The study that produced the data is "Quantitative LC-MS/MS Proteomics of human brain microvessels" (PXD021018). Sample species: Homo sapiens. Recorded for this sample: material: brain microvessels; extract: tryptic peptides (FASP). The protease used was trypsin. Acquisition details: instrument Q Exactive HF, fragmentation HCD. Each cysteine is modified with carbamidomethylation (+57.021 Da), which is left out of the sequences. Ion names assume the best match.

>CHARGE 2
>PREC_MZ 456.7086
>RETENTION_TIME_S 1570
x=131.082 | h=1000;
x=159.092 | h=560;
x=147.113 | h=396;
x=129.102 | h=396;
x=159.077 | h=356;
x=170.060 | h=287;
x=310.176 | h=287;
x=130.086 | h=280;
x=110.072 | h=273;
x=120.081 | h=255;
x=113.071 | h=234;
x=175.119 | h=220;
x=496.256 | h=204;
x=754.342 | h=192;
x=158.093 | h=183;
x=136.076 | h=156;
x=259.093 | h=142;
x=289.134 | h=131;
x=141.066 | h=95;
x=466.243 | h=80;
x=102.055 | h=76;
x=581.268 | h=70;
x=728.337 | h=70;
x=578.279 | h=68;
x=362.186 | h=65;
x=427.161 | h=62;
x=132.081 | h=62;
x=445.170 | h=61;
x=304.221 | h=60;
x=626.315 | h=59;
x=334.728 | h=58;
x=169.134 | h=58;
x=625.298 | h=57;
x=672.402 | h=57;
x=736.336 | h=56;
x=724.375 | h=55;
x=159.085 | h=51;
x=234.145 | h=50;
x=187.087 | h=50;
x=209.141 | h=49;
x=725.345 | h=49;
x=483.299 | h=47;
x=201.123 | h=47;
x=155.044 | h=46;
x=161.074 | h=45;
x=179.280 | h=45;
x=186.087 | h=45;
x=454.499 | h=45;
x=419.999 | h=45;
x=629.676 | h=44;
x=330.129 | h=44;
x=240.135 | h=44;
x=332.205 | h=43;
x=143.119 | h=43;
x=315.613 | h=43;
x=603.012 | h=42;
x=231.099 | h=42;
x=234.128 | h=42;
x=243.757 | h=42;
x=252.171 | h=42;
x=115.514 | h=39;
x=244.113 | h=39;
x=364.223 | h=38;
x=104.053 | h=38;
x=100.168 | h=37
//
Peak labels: 102.055 -> imm. E, 129.102 -> y1-H2O, 130.086 -> y1-NH3, 131.082 -> a2, 136.076 -> imm. Y, 141.066 -> b2-H2O, 147.113 -> y1, 159.077 -> b2, 159.092 -> imm. W, 231.099 -> internal EE-CO, 259.093 -> internal EE, 310.176 -> y2, 330.129 -> internal AEE, 427.161 -> internal EEW-H2O, 445.170 -> internal EEW, 496.256 -> y3, 625.298 -> y4, 736.336 -> y5-H2O, 754.342 -> y5
Assignment: SAEEWYK - 0.99
Modified residues: none | Calculated mass: 911.4025 Da | Precursor mass error: +0.2 ppm | Intensity explained: 56% | Bond coverage: 5 of 6 | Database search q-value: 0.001 | Protein match: Alpha-internexin (INA, Q16352) | Position in protein: 282-288 | Taxon: Homo sapiens | Observed mass: 911.403 Da | Termini: one end was not made by the enzyme | Order not shown by the fragments: S1-A2